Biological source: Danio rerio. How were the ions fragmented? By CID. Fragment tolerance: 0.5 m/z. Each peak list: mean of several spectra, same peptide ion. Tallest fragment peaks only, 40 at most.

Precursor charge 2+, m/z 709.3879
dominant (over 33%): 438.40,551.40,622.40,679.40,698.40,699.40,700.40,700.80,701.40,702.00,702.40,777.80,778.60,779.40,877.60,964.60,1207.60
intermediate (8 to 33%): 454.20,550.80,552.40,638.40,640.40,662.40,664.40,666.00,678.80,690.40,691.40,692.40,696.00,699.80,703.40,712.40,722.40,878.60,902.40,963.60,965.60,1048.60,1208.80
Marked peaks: 438.40 y3, 551.40 y4, 679.40 y5, 778.60 y6, 877.60 y7, 964.60 y8, 1207.60 y10, 454.20 b4, 640.40 b6, 662.40 y5-17, 622.40 b6-18, 722.40 b7-17, 963.60 b9-17, 700.80 prec-18^2, 779.40 y6+i, 965.60 y8+i
Peptide candidates: {"PLNESVVQLYQK": "high, 99%"}
Modifications: none
Chemical formula: C64H104N16O20
Share of listed intensity explained: 49%
Bond coverage: 7 of 11